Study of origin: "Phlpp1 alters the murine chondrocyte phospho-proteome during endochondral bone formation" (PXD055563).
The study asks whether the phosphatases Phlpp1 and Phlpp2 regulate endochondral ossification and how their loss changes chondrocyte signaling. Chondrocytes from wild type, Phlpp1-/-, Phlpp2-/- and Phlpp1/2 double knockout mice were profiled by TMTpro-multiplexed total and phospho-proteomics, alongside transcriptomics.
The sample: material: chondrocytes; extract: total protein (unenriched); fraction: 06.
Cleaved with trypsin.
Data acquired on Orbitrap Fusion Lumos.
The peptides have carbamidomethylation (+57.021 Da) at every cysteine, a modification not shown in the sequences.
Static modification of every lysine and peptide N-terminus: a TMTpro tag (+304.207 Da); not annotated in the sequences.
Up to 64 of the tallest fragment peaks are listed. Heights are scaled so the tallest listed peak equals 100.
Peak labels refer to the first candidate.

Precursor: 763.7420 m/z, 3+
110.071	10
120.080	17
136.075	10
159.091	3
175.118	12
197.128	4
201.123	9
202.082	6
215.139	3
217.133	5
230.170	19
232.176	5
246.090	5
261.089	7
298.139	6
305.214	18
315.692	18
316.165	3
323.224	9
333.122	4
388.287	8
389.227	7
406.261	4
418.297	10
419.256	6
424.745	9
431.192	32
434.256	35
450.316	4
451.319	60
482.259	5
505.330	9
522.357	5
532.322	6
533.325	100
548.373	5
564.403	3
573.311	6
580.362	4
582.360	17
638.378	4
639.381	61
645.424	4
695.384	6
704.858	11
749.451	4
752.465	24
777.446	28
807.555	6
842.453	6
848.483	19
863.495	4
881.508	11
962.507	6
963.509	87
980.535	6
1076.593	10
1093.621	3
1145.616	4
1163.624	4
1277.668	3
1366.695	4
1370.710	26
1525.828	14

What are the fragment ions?
451.319 y1
582.360 y2
639.381 y3
752.465 y4
881.508 y5
434.256 b1
533.325 b2
777.446 b4
848.483 b5
963.509 b6
1076.593 b7
1163.624 b8
1277.668 b9
863.495 y5-H2O
1145.616 b8-H2O
406.261 a1
505.330 a2
749.451 a4
197.128 int(VP)
201.123 int(LS)
202.082 int(SN)
246.090 int(NM)
261.089 int(ME)
316.165 int(PFA)
333.122 int(SNM)
431.192 int(PFAD)
120.080 imm(F)
305.214 whole tag

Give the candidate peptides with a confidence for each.
EVPFADLSNMEIGMK
Match probability: 99%

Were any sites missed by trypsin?
No.

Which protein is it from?
Scaffold protein ILK (Ilk, O55222), residues 389 to 403.

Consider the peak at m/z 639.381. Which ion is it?
It is y3 at m/z 639.381: the last 3 residues (GMK), charge 1+.